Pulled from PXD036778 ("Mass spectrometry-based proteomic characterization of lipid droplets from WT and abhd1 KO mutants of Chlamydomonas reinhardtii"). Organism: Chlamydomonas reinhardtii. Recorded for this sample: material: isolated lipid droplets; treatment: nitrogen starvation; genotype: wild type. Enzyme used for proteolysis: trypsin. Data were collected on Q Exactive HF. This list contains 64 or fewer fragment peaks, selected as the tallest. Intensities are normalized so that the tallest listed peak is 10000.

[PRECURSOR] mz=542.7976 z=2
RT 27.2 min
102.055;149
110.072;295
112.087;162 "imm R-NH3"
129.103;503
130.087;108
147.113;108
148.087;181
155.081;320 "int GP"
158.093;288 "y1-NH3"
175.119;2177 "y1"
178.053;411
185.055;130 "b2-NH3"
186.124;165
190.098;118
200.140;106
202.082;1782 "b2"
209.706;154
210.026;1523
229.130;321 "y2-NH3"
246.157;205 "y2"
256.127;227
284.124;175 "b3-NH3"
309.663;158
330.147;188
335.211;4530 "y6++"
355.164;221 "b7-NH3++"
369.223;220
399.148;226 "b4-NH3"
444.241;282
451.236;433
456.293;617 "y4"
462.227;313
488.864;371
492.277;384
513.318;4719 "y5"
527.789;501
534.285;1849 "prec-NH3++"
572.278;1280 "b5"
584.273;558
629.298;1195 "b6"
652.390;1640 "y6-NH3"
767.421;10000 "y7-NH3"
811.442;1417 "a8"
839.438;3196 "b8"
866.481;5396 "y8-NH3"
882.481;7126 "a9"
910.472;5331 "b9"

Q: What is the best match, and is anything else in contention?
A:
1. SNVDRGPLAR: 0.99

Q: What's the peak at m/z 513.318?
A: That peak, m/z 513.318, is y5: the last 5 residues (GPLAR), charge 1+.

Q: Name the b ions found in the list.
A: b2, b5, b6, b8 and b9.